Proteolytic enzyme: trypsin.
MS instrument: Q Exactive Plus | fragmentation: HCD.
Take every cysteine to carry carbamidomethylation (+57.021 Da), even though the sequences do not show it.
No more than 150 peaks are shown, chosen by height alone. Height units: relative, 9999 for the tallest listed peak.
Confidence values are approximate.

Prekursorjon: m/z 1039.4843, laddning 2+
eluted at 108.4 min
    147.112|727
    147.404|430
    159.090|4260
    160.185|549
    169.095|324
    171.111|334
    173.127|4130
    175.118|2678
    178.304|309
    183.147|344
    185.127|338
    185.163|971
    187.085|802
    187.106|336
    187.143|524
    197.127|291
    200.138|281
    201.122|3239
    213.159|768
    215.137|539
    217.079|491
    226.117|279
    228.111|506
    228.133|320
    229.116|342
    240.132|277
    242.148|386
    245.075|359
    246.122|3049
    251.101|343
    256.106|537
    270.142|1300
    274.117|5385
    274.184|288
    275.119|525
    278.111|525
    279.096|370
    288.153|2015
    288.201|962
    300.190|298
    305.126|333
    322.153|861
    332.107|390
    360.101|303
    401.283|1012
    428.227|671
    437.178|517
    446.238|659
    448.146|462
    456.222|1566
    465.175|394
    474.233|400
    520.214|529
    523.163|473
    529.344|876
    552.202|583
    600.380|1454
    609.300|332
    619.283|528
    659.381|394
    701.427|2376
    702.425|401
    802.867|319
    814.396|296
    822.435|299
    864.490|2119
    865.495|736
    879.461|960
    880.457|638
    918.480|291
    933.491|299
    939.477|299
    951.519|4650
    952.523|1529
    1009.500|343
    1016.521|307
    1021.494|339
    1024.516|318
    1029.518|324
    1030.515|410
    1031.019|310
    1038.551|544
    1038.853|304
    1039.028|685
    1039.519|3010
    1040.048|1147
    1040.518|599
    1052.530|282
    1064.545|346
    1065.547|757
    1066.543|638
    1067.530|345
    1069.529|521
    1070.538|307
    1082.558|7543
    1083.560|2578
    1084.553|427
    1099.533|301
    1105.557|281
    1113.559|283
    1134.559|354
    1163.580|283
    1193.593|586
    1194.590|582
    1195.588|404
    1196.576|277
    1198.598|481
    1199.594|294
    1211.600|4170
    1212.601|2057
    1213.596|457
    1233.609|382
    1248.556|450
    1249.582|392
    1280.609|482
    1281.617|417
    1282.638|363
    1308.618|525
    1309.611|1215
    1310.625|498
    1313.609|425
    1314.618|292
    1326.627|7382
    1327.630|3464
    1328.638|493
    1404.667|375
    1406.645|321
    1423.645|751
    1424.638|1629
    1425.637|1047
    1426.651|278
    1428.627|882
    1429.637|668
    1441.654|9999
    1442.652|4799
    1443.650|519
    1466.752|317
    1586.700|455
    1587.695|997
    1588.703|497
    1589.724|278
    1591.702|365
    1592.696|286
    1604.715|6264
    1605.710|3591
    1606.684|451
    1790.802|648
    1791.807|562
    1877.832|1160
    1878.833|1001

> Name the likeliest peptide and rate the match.
TVSWYDN(+0.98)EMSYTAQLIR
Match confidence: 0.99

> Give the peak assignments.
immonium W = 159.090; internal-VS-H2O = 169.095; a(2) = 173.127; y(1) = 175.118; internal-VS = 187.106; b(2) = 201.122; internal-N(+0.98)E-CO = 217.079; internal-QL = 242.148; internal-N(+0.98)E = 245.075; internal-SW-CO = 246.122; internal-SY = 251.101; internal-SW-H2O = 256.106; b(3)-H2O = 270.142; internal-SW = 274.117; internal-SW M+1 = 275.119; internal-YD = 279.096; b(3) = 288.153; y(2) = 288.201; internal-DN(+0.98)E = 360.101; y(3) = 401.283; internal-SWY = 437.178; a(4) = 446.238; b(4)-H2O = 456.222; internal-WYD = 465.175; b(4) = 474.233; internal-YDN(+0.98)E = 523.163; y(4) = 529.344; internal-SWYD = 552.202; y(5) = 600.380; b(5)-H2O = 619.283; y(6) = 701.427; y(6) M+1 = 702.425; y(13) 2+ = 802.867; y(7) = 864.490; y(7) M+1 = 865.495; y(8) = 951.519; y(8) M+1 = 952.523; y(9)-H2O = 1064.545; y(9) = 1082.558; y(9) M+1 = 1083.560; y(10)-H2O = 1193.593; y(10)-H2O M+1 = 1194.590; y(10)-H2O M+2 = 1195.588; y(10) = 1211.600; y(10) M+1 = 1212.601; y(10) M+2 = 1213.596; y(11)-H2O = 1308.618; y(11)-NH3 = 1309.611; y(11)-NH3 M+1 = 1310.625; y(11) = 1326.627; y(11) M+1 = 1327.630; y(11) M+2 = 1328.638; y(12)-H2O = 1423.645; y(12)-NH3 = 1424.638; y(12)-NH3 M+1 = 1425.637; y(12)-NH3 M+2 = 1426.651; y(12) = 1441.654; y(12) M+1 = 1442.652; y(12) M+2 = 1443.650; y(13)-H2O = 1586.700; y(13)-NH3 = 1587.695; y(13)-NH3 M+1 = 1588.703; y(13) = 1604.715; y(13) M+1 = 1605.710; y(14) = 1790.802; y(14) M+1 = 1791.807; y(15) = 1877.832; y(15) M+1 = 1878.833